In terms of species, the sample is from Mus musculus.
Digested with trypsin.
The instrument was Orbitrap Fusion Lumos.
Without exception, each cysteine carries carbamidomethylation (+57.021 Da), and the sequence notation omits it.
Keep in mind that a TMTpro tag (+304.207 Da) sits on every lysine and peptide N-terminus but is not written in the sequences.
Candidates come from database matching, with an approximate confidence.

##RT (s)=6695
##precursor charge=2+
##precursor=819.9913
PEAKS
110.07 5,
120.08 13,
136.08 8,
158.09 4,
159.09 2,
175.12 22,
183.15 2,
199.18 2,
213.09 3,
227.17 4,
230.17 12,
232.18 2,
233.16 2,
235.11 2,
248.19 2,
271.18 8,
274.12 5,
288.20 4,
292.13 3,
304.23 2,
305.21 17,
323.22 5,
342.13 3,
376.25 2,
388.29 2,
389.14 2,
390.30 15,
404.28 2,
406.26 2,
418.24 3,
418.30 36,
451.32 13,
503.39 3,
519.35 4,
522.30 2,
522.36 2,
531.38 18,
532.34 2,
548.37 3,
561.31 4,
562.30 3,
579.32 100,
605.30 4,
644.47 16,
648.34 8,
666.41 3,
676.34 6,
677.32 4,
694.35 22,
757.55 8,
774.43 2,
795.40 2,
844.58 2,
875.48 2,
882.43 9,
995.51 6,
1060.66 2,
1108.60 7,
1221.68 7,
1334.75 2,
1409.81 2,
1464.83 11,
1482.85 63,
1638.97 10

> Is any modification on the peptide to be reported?
Yes. Modification(s): deamidation on N7.

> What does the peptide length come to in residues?
The peptide is 12 residues long.

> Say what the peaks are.
175.12 y1, 288.20 y2, 522.30 y4, 579.32 y5, 694.35 y6, 795.40 y7, 882.43 y8, 995.51 y9, 1108.60 y10, 1221.68 y11, 418.30 b1, 531.38 b2, 644.47 b3, 757.55 b4, 844.58 b5, 1060.66 b7, 158.09 y1-NH3, 271.18 y2-NH3, 418.24 y3-NH3, 561.31 y5-H2O, 562.30 y5-NH3, 676.34 y6-H2O, 677.32 y6-NH3, 1334.75 b10-NH3, 390.30 a1, 503.39 a2, 1638.97 precursor, 199.18 internal IL-CO, 227.17 internal IL, 235.11 internal SF, 274.12 internal GSF-H2O, 292.13 internal GSF, 120.08 imm. F, 305.21 cleaved tag

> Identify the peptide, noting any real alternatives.
  LILISTN(+0.98)GSFIR, 99%

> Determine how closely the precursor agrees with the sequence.
The calculated value is m/z 819.9911, and the resulting error is +0.2 ppm.

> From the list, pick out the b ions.
b1, b2, b3, b4, b5 and b7.